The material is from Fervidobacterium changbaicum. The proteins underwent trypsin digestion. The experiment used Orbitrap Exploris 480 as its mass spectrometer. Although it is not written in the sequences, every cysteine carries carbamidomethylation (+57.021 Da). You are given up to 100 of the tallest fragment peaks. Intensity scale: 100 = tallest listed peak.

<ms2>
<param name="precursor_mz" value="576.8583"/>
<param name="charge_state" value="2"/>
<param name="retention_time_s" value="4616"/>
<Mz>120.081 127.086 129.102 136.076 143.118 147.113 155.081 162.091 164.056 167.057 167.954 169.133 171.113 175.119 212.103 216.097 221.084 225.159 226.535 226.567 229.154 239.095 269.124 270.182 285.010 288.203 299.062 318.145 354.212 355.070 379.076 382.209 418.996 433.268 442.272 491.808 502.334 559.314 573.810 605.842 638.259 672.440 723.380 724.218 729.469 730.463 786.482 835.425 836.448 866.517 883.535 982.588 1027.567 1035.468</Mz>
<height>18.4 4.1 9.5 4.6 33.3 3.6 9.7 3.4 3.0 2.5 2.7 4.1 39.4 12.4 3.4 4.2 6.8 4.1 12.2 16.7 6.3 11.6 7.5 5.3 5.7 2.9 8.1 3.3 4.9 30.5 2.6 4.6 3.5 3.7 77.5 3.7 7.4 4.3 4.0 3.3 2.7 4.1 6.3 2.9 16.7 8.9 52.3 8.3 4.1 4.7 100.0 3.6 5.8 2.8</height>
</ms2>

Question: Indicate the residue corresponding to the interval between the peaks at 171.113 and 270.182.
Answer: Peak-to-peak difference 99.069; matches valine (V), residue mass 99.068.

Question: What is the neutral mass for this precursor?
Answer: (m/z − 1.00728) × 2 = 1151.702 Da.

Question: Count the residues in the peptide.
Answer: Its length is 12 residues.

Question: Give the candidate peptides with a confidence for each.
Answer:
  GIVPGGGITLLR, probability 99%

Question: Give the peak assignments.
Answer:
ion	m/z
int(PG-CO)	127.086
a2+	143.118
int(PG)	155.081
b2+	171.113
y1+	175.119
int(PGG)	212.103
int(PGGG)	269.124
b3+	270.182
y2+	288.203
int(PGGGI)	382.209
y9-H2O++	433.268
y9++	442.272
y10++	491.808
y4+	502.334
y6+	672.440
y7+	729.469
y8+	786.482
y9-NH3+	866.517
y9+	883.535

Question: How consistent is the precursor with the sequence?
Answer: Compared with the calculated m/z (576.8586), the error amounts to -0.5 ppm.

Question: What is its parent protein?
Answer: Chaperonin GroEL (groL, A0ABX5QTC8), residues 408 to 419.

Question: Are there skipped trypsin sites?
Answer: None present.

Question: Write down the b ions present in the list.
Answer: b2 and b3.